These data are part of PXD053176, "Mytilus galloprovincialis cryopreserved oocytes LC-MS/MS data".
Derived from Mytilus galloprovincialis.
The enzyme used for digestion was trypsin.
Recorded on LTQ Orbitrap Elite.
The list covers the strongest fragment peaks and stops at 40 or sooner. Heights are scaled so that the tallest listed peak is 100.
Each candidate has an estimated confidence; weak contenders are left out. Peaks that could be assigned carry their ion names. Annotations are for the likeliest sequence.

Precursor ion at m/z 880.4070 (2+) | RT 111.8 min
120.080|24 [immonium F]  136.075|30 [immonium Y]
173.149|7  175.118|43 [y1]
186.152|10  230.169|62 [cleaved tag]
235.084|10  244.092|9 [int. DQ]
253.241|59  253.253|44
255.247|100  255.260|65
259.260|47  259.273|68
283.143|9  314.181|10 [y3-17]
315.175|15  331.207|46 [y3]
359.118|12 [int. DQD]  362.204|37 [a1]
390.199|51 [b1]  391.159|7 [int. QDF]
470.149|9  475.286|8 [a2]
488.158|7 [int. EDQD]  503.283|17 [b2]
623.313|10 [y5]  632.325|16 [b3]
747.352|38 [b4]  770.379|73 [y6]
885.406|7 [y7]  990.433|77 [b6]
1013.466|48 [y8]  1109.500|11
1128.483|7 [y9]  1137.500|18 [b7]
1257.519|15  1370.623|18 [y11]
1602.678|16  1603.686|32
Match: [TMT6plex]-C[Carbamidomethyl]IEDQDFYEGVR (prob. 99%)
Calculated mass: 1758.8086 Da; Share of listed intensity explained: 57%; Backbone bonds with an ion: 9 of 11; Protein's organism: Mytilus galloprovincialis; Precursor neutral mass: 1758.799 Da; Order not fixed by the main ion series: Y8-E9, G10-V11